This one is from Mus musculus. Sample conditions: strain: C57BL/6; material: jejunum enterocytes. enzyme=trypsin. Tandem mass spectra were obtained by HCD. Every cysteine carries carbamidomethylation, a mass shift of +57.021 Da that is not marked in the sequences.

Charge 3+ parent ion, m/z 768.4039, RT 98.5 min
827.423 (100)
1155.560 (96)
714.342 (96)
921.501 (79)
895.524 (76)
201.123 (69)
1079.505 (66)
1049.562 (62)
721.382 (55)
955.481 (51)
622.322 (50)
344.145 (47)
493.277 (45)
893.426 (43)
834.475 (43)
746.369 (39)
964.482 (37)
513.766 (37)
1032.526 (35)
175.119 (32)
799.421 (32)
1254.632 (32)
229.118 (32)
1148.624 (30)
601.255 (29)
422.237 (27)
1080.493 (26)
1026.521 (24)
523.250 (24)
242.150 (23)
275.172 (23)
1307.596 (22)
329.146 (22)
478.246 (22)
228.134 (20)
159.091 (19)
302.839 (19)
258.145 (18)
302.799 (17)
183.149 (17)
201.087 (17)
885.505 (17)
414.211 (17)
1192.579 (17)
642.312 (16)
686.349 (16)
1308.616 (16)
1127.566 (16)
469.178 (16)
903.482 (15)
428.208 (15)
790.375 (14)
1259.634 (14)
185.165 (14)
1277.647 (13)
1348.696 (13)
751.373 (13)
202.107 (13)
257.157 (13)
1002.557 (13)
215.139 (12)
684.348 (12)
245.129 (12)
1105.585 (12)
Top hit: REGEELIQAEVQSLVEAFQK
Confidence in the match: secure, 99%
Precursor mass error: +4.1 ppm
Cleavages seen: 14 of 19
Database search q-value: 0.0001
Protein: Cytochrome P450 2S1 (Cyp2s1, Q9DBX6)
Residues: 144-163
Measured neutral mass: 2302.190 Da
Peak annotations: 201.09 internal-AE, 201.12 internal-SL, 228.13 internal-VQ, 229.12 internal-EV, 242.15 internal-IQ, 258.15 y2-NH3, 275.17 y2, 329.15 internal-QAE, 414.21 b7++, 422.24 y3, 478.25 b8++, 493.28 y4, 513.77 b9++, 601.26 b5, 622.32 y5, 686.35 a6, 714.34 b6, 721.38 y6, 827.42 b7, 834.48 y7, 903.48 y8-H2O, 921.50 y8, 955.48 b8, 1026.52 b9, 1032.53 y9-NH3, 1049.56 y9, 1127.57 a10, 1148.62 y10, 1155.56 b10, 1254.63 b11, 1348.70 y12